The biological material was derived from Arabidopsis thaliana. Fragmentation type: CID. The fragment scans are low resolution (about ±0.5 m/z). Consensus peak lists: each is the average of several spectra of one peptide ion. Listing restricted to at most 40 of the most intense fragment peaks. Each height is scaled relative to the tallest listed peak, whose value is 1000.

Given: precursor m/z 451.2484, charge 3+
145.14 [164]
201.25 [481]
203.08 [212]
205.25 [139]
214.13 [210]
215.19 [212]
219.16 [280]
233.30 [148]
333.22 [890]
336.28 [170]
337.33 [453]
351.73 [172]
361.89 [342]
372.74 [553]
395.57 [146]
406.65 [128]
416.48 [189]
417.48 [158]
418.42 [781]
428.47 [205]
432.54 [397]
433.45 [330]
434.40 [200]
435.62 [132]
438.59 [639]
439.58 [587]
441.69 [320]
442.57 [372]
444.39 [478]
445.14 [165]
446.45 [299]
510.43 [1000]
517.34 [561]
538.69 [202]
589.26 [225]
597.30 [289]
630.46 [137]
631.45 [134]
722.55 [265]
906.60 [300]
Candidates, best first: {"[+304.2054]-EQC[+57.0215]LALGTR": "near certain, 99%"}
Modified residues: an iTRAQ 8-plex tag on the N-terminus and carbamidomethylation on C3
Bond coverage: 5 of 8
Order not shown by the fragments: E1-C3, G7-T8
Assigned peaks: 510.43: b6++, 333.22: y3, 418.42: b4++, 517.34: y5, 906.60: b5, 446.45: y4, 722.55: b3, 589.26: b8++, 630.46: y6